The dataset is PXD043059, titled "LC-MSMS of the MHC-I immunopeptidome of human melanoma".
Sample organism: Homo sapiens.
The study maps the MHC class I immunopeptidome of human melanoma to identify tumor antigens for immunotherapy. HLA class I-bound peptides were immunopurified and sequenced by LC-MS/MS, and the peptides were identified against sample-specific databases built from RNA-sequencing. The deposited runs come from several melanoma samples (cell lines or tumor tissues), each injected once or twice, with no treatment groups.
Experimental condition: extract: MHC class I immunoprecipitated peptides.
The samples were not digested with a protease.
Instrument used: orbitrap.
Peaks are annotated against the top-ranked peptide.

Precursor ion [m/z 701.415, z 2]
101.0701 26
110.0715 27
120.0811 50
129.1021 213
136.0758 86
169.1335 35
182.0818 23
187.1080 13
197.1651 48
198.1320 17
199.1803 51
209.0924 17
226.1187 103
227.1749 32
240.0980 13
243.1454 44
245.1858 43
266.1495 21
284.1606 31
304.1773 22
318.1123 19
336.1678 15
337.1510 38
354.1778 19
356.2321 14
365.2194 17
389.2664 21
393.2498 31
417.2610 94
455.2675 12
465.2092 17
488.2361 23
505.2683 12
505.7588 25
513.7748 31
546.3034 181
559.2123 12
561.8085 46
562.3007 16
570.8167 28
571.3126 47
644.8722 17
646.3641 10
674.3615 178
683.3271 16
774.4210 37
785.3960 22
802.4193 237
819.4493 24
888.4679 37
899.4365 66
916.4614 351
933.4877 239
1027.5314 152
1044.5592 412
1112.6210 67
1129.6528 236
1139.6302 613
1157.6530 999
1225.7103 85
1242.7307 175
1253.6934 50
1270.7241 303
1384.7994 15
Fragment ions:
245.1858 → y2
304.1773 → b2
417.2610 → b3
546.3034 → b4
674.3615 → b5
802.4193 → b6
916.4614 → b7
1044.5592 → b8
1270.7241 → b10
227.1749 → y2-18
785.3960 → b6-17
899.4365 → b7-17
1027.5314 → b8-17
513.7748 → b8-18(2+)
1139.6302 → b9-18
570.8167 → b9-17(2+)
1253.6934 → b10-17
389.2664 → a3
646.3641 → a5
774.4210 → a6
888.4679 → a7
1242.7307 → a10
243.1454 → int(NK)
356.2321 → int(NKI)
101.0701 → Imm-Q
120.0811 → Imm-F
Leading candidate: RFLEQQNKILL 99%
Calculated mass: 1400.8140 Da
Bonds covered: 9 of 10
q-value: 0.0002
Observed mass: 1400.815 Da
Order taken from the database: R1-F2